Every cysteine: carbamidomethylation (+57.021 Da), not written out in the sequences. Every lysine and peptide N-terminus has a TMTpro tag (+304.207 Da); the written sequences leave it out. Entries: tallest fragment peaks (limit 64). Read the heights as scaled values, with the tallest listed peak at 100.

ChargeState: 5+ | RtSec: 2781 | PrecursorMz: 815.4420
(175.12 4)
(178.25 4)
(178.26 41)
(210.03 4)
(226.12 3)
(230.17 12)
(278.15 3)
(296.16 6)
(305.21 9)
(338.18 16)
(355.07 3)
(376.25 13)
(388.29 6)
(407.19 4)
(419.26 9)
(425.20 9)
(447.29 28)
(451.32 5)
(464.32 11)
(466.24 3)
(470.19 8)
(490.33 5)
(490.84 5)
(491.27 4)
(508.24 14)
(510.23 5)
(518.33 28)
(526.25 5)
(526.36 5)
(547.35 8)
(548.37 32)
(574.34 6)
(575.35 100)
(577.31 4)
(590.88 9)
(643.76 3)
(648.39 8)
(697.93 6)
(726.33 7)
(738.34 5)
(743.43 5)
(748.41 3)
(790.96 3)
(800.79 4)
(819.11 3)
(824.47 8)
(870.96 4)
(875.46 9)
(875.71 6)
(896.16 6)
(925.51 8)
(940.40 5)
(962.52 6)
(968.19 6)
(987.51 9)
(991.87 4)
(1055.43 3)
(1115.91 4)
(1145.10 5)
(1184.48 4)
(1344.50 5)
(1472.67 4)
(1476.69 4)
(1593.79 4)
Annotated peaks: {"226.12": "internal QP", "278.15": "internal PPT-H2O", "296.16": "internal PPT", "305.21": "tag ion", "376.25": "b1", "425.20": "internal PPTE", "447.29": "b2", "451.32": "y1", "490.84": "y3++", "526.25": "internal PPTET", "526.36": "y4++", "547.35": "a3", "548.37": "y2", "575.35": "b3", "590.88": "y5++", "648.39": "y6++", "697.93": "y7++", "748.41": "internal EKDA", "790.96": "y9++", "800.79": "y13+++", "824.47": "y14+++", "896.16": "y16+++", "968.19": "y18+++", "991.87": "y19+++"}
First choice: AAQPPTETAESSQAEEEKDAVDEAKPK
Reliability: confident, 99%
Modified residues: only the fixed ones
Matched intensity: 50%
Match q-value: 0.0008
Source protein: Neuromodulin (Gap43, P06837)
Residues: 182-208
Protein's organism: Mus musculus
Stretches of unproven order: P4-T8, E10-S11, S12-Q13, E15-K18, D19-A20

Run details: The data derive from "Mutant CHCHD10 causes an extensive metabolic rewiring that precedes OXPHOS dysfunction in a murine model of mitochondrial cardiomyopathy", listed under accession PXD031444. Biological source: Mus musculus. Digestion: trypsin. Fragmentation was carried out by HCD, with Orbitrap Fusion Lumos as the instrument.